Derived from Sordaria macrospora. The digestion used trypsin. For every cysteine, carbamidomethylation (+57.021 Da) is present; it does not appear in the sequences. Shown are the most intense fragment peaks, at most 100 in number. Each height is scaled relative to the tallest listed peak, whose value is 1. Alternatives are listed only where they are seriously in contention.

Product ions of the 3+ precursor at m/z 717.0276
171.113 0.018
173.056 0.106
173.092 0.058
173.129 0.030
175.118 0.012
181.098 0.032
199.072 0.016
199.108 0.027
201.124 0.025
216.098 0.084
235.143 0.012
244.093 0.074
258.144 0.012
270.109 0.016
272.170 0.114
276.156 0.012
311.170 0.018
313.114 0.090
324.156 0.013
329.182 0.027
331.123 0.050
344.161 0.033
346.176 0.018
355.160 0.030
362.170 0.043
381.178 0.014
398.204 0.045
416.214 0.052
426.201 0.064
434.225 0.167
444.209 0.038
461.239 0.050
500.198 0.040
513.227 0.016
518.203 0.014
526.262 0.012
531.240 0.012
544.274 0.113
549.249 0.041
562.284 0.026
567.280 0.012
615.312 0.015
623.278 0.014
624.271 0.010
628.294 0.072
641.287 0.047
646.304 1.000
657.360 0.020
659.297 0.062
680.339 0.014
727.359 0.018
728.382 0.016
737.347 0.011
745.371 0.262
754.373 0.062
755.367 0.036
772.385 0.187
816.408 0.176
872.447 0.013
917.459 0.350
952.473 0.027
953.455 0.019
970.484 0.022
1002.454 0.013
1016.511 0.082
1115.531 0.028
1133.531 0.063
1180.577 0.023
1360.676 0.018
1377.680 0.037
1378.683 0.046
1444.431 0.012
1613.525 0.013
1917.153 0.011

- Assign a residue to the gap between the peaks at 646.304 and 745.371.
  Observed 99.067, residue mass 99.068, matched to valine (V).

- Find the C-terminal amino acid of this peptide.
  K, that is, lysine.

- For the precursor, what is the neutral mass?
  The m/z less the proton mass (1.00728), all multiplied by 3, is 2148.061 Da.

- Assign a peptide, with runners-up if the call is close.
  DGASLSQIPTYVTAVPN(+0.98)GTEK
Confidence in the match: 0.99

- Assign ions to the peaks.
  * 646.304 = y6+
* 917.459 = y9+
* 745.371 = y7+
* 772.385 = b8+
* 816.408 = y8+
* 434.225 = y4+
* 173.056 = b2+
* 313.114 = b4-H2O+
* 216.098 = a3+
* 1016.511 = y10+
* 244.093 = b3+
* 628.294 = y6-H2O+
* 426.201 = b5-H2O+
* 1133.531 = b11+
* 659.297 = b7+
* 754.373 = b8-H2O+
* 173.092 = int TA
* 416.214 = y4-H2O+
* 331.123 = b4+
* 461.239 = int PTYV
* 641.287 = b7-H2O+
* 1378.683 = y13+ isotope
* 362.170 = int PTY
* 549.249 = y5+
* 500.198 = int PN(+0.98)GTE
* 444.209 = b5+
* 1377.680 = y13+
* 755.367 = b8-NH3+
* 344.161 = int PTY-H2O
* 181.098 = int PT-H2O
* 173.129 = int SL-CO
* 1115.531 = b11-H2O+
* 329.182 = int LSQ
* 199.108 = int PT
* 952.473 = b10-H2O+
* 562.284 = int PTYVT
* 201.124 = int SL
* 970.484 = b10+
* 953.455 = b10-NH3+
* 1360.676 = y13-NH3+
* 311.170 = int LSQ-H2O
* 727.359 = y7-H2O+
* 171.113 = int AV
* 270.109 = int PN(+0.98)G
* 513.227 = b6-H2O+
* 680.339 = y13-H2O++
* 531.240 = b6+
* 258.144 = y2-H2O+
* 276.156 = y2+

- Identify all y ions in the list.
  y2, y4, y5, y6, y7, y8, y9, y10 and y13.

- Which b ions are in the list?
  b2, b3, b4, b5, b6, b7, b8, b10 and b11.

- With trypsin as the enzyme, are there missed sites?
  The peptide contains none.